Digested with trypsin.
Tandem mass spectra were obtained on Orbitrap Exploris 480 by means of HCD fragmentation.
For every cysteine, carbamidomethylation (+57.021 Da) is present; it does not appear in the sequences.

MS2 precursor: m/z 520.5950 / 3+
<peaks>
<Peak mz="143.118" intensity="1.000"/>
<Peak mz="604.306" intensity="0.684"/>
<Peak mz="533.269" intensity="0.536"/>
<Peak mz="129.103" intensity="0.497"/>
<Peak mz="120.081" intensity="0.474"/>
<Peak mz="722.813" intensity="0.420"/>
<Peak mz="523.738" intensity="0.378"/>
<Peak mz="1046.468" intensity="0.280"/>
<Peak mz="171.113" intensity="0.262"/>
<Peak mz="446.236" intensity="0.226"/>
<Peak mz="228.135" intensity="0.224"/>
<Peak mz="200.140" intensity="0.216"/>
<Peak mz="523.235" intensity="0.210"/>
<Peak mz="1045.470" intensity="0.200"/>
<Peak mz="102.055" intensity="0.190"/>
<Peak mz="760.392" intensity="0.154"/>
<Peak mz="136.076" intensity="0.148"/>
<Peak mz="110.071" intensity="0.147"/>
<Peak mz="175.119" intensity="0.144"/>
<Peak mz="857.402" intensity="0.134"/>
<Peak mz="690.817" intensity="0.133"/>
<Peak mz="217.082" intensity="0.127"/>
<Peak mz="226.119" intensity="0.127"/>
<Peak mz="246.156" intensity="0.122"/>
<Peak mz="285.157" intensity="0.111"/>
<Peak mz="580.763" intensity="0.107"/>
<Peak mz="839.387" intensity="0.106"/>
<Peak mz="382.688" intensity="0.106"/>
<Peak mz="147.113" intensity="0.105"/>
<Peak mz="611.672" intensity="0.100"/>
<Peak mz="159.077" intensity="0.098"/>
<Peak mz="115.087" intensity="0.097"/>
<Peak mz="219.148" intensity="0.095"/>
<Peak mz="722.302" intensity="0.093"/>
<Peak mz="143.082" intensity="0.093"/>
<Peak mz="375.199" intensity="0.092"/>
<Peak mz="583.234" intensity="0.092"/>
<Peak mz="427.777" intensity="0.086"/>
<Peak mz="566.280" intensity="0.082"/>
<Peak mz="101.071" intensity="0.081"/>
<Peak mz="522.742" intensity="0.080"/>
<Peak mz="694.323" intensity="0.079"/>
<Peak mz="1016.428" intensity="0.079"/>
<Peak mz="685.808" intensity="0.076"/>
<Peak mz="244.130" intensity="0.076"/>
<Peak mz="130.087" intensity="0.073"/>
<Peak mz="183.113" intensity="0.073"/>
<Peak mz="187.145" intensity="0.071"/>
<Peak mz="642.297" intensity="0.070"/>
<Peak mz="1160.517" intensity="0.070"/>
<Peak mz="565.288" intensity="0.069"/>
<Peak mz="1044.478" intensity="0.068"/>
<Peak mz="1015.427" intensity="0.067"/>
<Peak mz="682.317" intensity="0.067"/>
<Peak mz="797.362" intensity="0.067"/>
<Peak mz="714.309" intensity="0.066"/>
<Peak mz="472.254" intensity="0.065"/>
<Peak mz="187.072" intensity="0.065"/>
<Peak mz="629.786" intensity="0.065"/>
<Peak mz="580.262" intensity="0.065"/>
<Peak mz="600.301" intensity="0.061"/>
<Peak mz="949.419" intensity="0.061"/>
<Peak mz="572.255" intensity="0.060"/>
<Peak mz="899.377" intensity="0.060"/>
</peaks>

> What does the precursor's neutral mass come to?
1558.763 Da, i.e. (m/z − 1.00728) × 3.

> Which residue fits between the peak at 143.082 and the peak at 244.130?
The separation is 101.048, consistent with threonine (T) at residue mass 101.048.

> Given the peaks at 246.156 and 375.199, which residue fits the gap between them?
gap=129.043; residue=glutamate (E); residue mass=129.043

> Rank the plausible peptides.
- AATLQDAEGVASAEAR (0.99)

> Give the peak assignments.
175.119 [y1] | 246.156 [y2] | 375.199 [y3] | 446.236 [y4] | 533.269 [y5] | 604.306 [y6] | 760.392 [y8] | 143.082 [b2] | 244.130 [b3] | 600.301 [b6] | 857.402 [b9] | 226.119 [b3-H2O] | 839.387 [b9-H2O] | 115.087 [a2] | 228.135 [internal GVA] | 101.071 [Q immonium] | 102.055 [E immonium]

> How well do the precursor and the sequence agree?
Since the calculated m/z is 520.5935, the error works out to +2.9 ppm.